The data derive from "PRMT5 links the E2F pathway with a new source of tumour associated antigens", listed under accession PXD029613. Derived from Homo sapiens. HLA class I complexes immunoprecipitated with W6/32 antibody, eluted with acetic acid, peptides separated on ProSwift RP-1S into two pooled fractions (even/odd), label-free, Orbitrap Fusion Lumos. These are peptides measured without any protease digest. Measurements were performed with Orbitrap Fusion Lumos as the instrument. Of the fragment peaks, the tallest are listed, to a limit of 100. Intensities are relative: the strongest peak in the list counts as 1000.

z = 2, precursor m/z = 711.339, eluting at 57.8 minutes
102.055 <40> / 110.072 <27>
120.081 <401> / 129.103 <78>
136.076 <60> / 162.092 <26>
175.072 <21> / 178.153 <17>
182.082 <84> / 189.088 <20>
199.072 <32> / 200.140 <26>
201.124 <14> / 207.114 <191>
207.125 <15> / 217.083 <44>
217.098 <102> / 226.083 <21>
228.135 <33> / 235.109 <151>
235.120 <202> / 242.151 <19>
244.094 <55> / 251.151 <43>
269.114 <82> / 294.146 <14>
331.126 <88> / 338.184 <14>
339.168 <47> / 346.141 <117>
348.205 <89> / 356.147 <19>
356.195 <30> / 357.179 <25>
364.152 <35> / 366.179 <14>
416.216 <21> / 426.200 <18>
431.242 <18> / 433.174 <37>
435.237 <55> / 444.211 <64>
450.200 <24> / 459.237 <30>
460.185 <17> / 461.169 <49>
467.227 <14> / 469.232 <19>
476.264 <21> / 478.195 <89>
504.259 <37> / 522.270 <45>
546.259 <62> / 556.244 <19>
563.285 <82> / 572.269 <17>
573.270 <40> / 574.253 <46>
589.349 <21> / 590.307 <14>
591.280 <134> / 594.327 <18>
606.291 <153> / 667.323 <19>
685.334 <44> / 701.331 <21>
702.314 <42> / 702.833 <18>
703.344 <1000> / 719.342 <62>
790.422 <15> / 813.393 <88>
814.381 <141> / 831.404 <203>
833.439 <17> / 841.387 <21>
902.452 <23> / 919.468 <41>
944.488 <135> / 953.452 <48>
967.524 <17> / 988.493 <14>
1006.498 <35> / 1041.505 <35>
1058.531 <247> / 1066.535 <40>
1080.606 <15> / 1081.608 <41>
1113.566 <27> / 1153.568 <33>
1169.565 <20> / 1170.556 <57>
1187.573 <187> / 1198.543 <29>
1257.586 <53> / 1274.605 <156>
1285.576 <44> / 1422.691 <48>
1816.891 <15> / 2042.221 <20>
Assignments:
y1 182.082
y2 269.114
y3 356.147
y4 469.232
y5 606.291
y6 703.344
y7 831.404
y8 944.488
y9 1058.531
y10 1187.573
y11 1274.605
b2 235.109
b3 364.152
b4 478.195
b5 591.280
b6 719.342
b8 953.452
b9 1066.535
b10 1153.568
y6-H2O 685.334
y7-H2O 813.393
y7-NH3 814.381
y9-NH3 1041.505
y10-H2O 1169.565
y10-NH3 1170.556
y11-NH3 1257.586
b2-H2O 217.098
b3-H2O 346.141
b4-H2O 460.185
b4-NH3 461.169
b5-H2O 573.270
b5-NH3 574.253
b6-H2O 701.331
b6-NH3 702.314
a2 207.114
a4 450.200
a5 563.285
precursor-NH3^2+ 702.833
internal SS 175.072
internal SE-CO 189.088
internal SE-H2O 199.072
internal NL-CO 200.140
internal IS 201.124
internal PH-CO 207.125
internal SE 217.083
internal EN-H2O 226.083
internal NL 228.135
internal PH 235.120
internal LQ 242.151
internal EN 244.094
internal HI 251.151
internal SEN 331.126
internal HIS 338.184
internal ENL-H2O 339.168
internal PHI 348.205
internal NLQ 356.195
internal ENL 357.179
internal PHIS 435.237
internal SENL 444.211
internal LQPH 476.264
internal PHISS 522.270
imm(E) 102.055
imm(H) 110.072
imm(F) 120.081
imm(Y) 136.076
Ranking:
  FSENLQPHISSY (confidence 0.99)
Formula: C64H92N16O21 | Bond coverage: 11 of 11 | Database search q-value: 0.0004 | From protein: Importin-4 (IPO4, Q8TEX9) | Precursor neutral mass: 1420.663 Da | Residues whose order the peaks leave open: none